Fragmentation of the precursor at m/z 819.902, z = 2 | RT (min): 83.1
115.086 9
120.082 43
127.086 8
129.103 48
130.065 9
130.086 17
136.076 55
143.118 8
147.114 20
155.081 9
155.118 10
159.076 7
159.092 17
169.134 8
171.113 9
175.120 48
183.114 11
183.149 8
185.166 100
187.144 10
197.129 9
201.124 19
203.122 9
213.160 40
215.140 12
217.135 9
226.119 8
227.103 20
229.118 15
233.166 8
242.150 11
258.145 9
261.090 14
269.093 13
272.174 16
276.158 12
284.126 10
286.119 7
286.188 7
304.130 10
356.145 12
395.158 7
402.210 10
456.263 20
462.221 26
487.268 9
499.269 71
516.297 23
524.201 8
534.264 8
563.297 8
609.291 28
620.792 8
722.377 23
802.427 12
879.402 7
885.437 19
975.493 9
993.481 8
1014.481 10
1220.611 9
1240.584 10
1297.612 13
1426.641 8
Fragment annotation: y1 +K 147.114, y2 +E 276.158, y4 +GE 462.221, y5 +F 609.291, y6 +L 722.377, y7 +Y 885.437, y8 +E 1014.481, y10 +PE 1240.584, y10++ 620.792, y11 +G 1297.612, y12 +E 1426.641, b2 +IV 213.160, y1-H2O 129.103, y1-NH3 130.086, y2-H2O 258.145, a2 185.166, int GP-CO 127.086, int GP 155.081, int VE-CO 201.124, int PE 227.103, int VE 229.118, int EGP 284.126, int PEE 356.145, immonium F 120.082, immonium Y 136.076
Rank 1: IVEGPEEYLFGEEK (0.99)
Molecular formula: C75H111N15O26
Calculated monoisotopic mass: 1637.7825 Da
Explained intensity: 54%
Cleavages seen: 10 of 13
Precursor neutral mass: 1637.789 Da
Order not fixed by the main ion series: I1-V2, P5-E6, G11-E12

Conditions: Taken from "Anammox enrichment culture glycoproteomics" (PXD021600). Species listed for the study: Candidatus Kuenenia stuttgartensis and Candidatus Brocadia sapporoensis. Bead-beating lysis, TCA precipitation, reduction/alkylation, trypsin digestion, HLB desalting, optional ZIC glycopeptide enrichment or in-gel digestion; nanoLC C18 on Q Exactive Plus, DDA top10 (MS2 17K or 140K resolution). The sample: material: enrichment culture biomass. Proteins were digested with trypsin. Frag. method: HCD.